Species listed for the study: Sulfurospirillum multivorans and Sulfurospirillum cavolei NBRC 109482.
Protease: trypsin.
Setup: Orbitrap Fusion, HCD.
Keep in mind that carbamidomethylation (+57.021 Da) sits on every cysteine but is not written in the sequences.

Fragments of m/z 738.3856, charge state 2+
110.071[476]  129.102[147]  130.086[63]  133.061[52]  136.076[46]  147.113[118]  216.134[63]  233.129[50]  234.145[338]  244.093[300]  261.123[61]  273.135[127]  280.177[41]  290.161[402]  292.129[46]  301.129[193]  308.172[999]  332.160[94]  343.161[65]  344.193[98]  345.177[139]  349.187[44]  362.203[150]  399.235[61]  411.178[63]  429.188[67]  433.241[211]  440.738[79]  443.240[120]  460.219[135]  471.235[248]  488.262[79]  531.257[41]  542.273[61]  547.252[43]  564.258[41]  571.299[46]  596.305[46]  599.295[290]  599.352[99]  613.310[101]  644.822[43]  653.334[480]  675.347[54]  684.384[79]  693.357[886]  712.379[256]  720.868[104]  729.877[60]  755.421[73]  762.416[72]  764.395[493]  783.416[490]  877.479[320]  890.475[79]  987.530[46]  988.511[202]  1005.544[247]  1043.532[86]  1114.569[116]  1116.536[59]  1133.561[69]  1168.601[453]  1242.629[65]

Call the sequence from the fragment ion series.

Precursor record: m/z 738.3856 | charge 2+ | neutral mass 1474.757 Da.

The y series is read from the C-terminus and starts from water plus a proton (19.018):
y1 147.113: +128.095 = K
y2 234.145: +87.032 = S
y3 362.203: +128.058 = Q
y4 433.241: +71.038 = A
y5 596.305: +163.064 = Y
y6 693.357: +97.052 = P
y7 764.395: +71.038 = A
y8 877.479: +113.084 = L/I
y9 1005.544: +128.065 = Q
y10 1168.601: +163.057 = Y
Last y ion to MH+: 307.16 = unidentified residues

Reading from the N-terminal end, the b series starts at a proton (1.007):
b? 308.172: +307.165 = unidentified residues
b? 471.235: +163.063 = Y
b? 599.295: +128.060 = Q
b? 712.379: +113.084 = L/I
b? 783.416: +71.037 = A
b? 1043.532: +260.116 = a gap that fits L/I + M(+15.99), or P + Y (order open)
b? 1114.569: +71.037 = A
b? 1242.629: +128.060 = Q
(MH+ - H2O) less the final b ion: 215.12 = a gap that fits K + S (order open)

So far the sequence reads (307.165 Da)YQLAPYAQSK, with masses in place of the unread parts. I and L are not distinguished.

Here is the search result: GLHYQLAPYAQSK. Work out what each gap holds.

GLH weighs 307.164, for the gap of 307.165.
The peptide's calculated mass is 1474.757 Da.

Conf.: 0.99
Ion assignments:
| m/z | ion |
|---|---|
| 308.17 | b3 |
| 693.36 | y6 |
| 764.40 | y7 |
| 783.42 | b7 |
| 653.33 | y11++ |
| 110.07 | Imm-H |
| 1168.60 | y10 |
| 290.16 | b3-H2O |
| 234.15 | y2 |
| 877.48 | y8 |
| 599.30 | b5 |
| 712.38 | b6 |
| 471.24 | b4 |
| 1005.54 | y9 |
| 433.24 | y4 |
| 988.51 | y9-NH3 |
| 301.13 | int HY |
| 362.20 | y3 |
| 129.10 | y1-H2O |
| 345.18 | y3-NH3 |
| 460.22 | int PYAQ |
| 273.14 | int HY-CO |
| 443.24 | a4 |
| 147.11 | y1 |
| 1114.57 | b10 |
| 613.31 | b11-NH3++ |
| 344.19 | y3-H2O |
| 332.16 | int APY |
| 1043.53 | b9 |
| 440.74 | b8++ |
| 684.38 | a6 |
| 755.42 | a7 |
| 429.19 | int HYQ |
| 1242.63 | b11 |
| 216.13 | y2-H2O |
| 130.09 | y1-NH3 |
| 261.12 | int PY |
| 542.27 | int LHYQ |
| 729.88 | precursor-NH3++ |
| 675.35 | y6-H2O |
| 233.13 | int PY-CO |
| 987.53 | y9-H2O |
| 571.30 | a5 |
| 292.13 | int YQ |
| 596.31 | y5 |
| 136.08 | Imm-Y |
| 644.82 | y11-NH3++ |
| 547.25 | int PYAQS |
| 280.18 | a3 |